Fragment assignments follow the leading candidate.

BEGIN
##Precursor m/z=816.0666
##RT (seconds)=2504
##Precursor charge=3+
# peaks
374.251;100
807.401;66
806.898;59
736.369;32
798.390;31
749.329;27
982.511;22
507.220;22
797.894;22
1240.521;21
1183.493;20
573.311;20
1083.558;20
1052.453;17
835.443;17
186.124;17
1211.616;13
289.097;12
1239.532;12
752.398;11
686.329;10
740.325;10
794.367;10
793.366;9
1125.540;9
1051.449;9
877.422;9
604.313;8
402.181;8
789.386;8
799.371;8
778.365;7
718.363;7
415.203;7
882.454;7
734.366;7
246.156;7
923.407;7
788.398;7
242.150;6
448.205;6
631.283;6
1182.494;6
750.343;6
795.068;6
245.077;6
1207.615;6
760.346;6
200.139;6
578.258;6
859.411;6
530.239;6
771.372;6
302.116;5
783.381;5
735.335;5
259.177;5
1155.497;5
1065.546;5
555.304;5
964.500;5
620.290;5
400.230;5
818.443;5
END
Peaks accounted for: 783.381 y6 | 882.454 y7 +V | 1207.615 y10 +PEV | 604.313 y10(2+) | 1125.540 b10 | 620.290 b11(2+) +N | 964.500 y8-NH3 | 200.139 a2
Interpretation: NLDALHGEM[Oxidation]KNPEVVEGM[Oxidation]FRK (confidence 60%) or another sequence or form (confidence 40%)
Neutral mass: 2445.178 Da

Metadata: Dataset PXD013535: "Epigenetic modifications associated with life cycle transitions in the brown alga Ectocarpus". The biological material was derived from Ectocarpus siliculosus. Experimental condition: strain: Ec32; material: histones from isolated nuclei; extract: acid-extracted histones, SDS-PAGE gel band, protease digest. Proteolytic enzyme: trypsin. How were the spectra acquired? On Q Exactive HF-X, using HCD.